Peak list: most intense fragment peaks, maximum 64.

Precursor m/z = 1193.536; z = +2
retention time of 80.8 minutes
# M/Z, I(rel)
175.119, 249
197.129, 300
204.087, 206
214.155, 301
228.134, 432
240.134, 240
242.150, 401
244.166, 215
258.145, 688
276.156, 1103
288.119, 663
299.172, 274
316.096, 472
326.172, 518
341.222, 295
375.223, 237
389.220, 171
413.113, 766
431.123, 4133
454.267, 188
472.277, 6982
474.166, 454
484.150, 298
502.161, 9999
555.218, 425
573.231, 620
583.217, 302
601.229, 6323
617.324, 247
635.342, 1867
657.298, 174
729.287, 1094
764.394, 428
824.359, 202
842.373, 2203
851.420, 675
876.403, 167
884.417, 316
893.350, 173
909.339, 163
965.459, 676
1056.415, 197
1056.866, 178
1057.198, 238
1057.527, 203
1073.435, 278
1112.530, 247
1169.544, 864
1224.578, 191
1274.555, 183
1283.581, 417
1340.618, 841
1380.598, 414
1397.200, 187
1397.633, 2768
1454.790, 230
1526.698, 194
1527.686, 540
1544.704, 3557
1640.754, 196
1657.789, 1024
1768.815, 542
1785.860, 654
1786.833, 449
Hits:
* C[+39.9949]ATDAVQIFGGNGFNSEYPVEK [0.70]
Precursor neutral mass: 2385.057 Da
Identified fragments:
* 276.16 = y(2)
* 375.22 = y(3)
* 472.28 = y(4)
* 635.34 = y(5)
* 851.42 = y(7)
* 965.46 = y(8)
* 1112.53 = y(9)
* 1169.54 = y(10)
* 1283.58 = y(11)
* 1340.62 = y(12)
* 1397.63 = y(13)
* 1544.70 = y(14)
* 1657.79 = y(15)
* 1785.86 = y(16)
* 316.10 = b(3)
* 431.12 = b(4)
* 502.16 = b(5)
* 601.23 = b(6)
* 729.29 = b(7)
* 842.37 = b(8)
* 1274.56 = b(13)
* 258.15 = y(2)-H2O
* 454.27 = y(4)-H2O
* 617.32 = y(5)-H2O
* 1380.60 = y(13)-NH3
* 1526.70 = y(14)-H2O
* 1527.69 = y(14)-NH3
* 1640.75 = y(15)-NH3
* 1768.82 = y(16)-NH3
* 884.42 = y(16)-H2O^2
* 413.11 = b(4)-H2O
* 484.15 = b(5)-H2O
* 583.22 = b(6)-H2O
* 824.36 = b(8)-H2O
* 474.17 = a(5)
* 573.23 = a(6)
* 197.13 = internal PV
* 214.16 = internal QI-CO
* 228.13 = internal VQ
* 242.15 = internal QI
* 288.12 = internal ATD
* 299.17 = internal AVQ
* 326.17 = internal PVE
* 341.22 = internal VQI
* 389.22 = internal QIF

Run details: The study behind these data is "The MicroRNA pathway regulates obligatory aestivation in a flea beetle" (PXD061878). Organism: Psylliodes chrysocephalus. The sample: material: whole body, adult females (pool of 4). Peptides were produced with trypsin as the protease. Recorded with HCD fragmentation (instrument: Q Exactive).